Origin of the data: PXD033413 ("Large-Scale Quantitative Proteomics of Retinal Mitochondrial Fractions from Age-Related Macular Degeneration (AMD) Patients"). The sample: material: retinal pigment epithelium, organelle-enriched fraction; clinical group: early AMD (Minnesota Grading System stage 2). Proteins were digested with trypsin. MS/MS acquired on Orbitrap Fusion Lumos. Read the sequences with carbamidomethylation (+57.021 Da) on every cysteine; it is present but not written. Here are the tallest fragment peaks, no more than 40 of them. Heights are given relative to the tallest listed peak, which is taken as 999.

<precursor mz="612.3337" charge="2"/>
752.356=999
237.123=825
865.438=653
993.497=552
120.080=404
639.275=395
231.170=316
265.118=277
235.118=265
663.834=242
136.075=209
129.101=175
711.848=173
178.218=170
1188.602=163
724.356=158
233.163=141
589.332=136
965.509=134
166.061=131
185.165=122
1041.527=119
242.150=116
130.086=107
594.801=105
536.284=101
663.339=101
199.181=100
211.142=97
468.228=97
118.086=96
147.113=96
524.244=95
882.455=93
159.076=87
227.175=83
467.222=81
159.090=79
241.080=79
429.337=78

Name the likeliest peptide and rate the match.
DTLHGDIIQLV (confidence 0.99)

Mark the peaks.
118.086 = y1, 231.170 = y2, 467.222 = b4, 524.244 = b5, 639.275 = b6, 752.356 = b7, 865.438 = b8, 993.497 = b9, 724.356 = a7

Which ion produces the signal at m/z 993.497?
m/z 993.497, ion b9, the first 9 residues (DTLHGDIIQ), charge 1+.

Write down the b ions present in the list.
b4, b5, b6, b7, b8 and b9.

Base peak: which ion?
The ion observed at m/z 752.356 is b7. It represents the first 7 residues (DTLHGDI), charge 1+.